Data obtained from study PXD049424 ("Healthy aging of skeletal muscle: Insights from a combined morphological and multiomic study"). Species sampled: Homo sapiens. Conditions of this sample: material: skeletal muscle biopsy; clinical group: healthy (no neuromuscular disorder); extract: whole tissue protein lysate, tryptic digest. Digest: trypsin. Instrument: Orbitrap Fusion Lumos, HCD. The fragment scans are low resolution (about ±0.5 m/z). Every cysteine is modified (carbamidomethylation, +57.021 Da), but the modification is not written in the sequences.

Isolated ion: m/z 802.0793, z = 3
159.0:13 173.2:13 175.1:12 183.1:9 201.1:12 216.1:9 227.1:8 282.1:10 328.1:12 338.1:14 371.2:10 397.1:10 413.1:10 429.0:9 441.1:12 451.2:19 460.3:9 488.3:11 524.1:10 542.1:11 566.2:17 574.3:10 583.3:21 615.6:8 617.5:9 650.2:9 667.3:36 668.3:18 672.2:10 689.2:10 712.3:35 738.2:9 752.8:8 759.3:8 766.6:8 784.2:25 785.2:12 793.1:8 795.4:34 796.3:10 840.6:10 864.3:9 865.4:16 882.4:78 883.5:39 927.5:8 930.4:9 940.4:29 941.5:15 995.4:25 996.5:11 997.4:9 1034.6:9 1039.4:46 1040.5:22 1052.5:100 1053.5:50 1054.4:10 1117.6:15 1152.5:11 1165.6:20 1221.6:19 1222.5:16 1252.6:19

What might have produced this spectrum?
LGPEWEPMVLSLGLSQTDIYR, confident, 99%

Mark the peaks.
y9 at 1052.5, y7 at 882.4, y9 13C at 1053.5, b9 at 1039.4, y7 13C at 883.5, y5 at 667.3, b6 at 712.3, y6 at 795.4, b8 at 940.4, y8 at 995.4, b9 13C at 1040.5, b5 or y10²⁺ at 583.3, y10 at 1165.6, y3 at 451.2, b11-H2O at 1221.6, y11 at 1252.6, y5 13C at 668.3, y4 at 566.2, b11-H2O 13C at 1222.5, b8 13C at 941.5, y19²⁺ at 1117.6, y2 at 338.1, immonium W at 159.0, y1 at 175.1, y8 13C at 996.5, b10 at 1152.5, b4 at 397.1, y6 13C at 796.3, y7-H2O at 864.3, y5-NH3 at 650.2

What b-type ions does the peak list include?
b4, b6, b8, b9 and b10.

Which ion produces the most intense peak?
m/z 1052.5 is due to y9, that is, the last 9 residues (GLSQTDIYR), charge 1+.

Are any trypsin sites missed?
No missed sites.

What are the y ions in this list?
y1, y2, y3, y4, y5, y6, y7, y8, y9, y10, y11 and y19.